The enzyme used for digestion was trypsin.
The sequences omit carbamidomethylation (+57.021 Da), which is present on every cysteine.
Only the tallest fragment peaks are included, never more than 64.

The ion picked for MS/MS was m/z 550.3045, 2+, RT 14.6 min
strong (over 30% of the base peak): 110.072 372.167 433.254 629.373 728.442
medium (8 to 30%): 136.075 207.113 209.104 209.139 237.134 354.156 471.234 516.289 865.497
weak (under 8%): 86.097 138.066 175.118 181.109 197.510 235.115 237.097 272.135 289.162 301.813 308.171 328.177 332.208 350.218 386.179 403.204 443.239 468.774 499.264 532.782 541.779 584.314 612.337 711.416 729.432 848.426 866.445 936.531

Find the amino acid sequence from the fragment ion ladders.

Neutral mass 1098.594 Da (precursor m/z 550.3045, 2+).

y ions: C-terminus first, starting mass water plus a proton (19.018):
y1 175.118: +156.100 = R
y2 289.162: +114.044 = N
y3 403.204: +114.042 = N
y4 516.289: +113.085 = L/I
y5 629.373: +113.084 = L/I
y6 728.442: +99.069 = V
y7 865.497: +137.055 = H
y8 936.531: +71.034 = A
Remaining mass between the last y ion and MH+: 163.07 = Y

The b ladder begins at 1.007 (a proton) and is read from the N-terminus:
b(n) 372.167: +371.160 = an unread stretch
b(n) 471.234: +99.067 = V
b(n) 584.314: +113.080 = L/I

YAHVLLNNR is the matched peptide, and its calculated mass is 1098.593 Da. These steps cannot tell L from I.

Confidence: firm
Labelled peaks:
mz,ion
86.097,L/I immonium
110.072,H immonium
136.075,Y immonium
175.118,y1
181.109,internal AH-CO
207.113,a2
209.104,internal AH
209.139,internal HV-CO
237.134,internal HV
272.135,y2-NH3
289.162,y2
308.171,internal AHV
350.218,internal HVL
354.156,b3-H2O
372.167,b3
386.179,y3-NH3
403.204,y3
433.254,y7(2+)
443.239,a4
468.774,y8(2+)
471.234,b4
499.264,y4-NH3
516.289,y4
584.314,b5
629.373,y5
711.416,y6-NH3
728.442,y6
865.497,y7
936.531,y8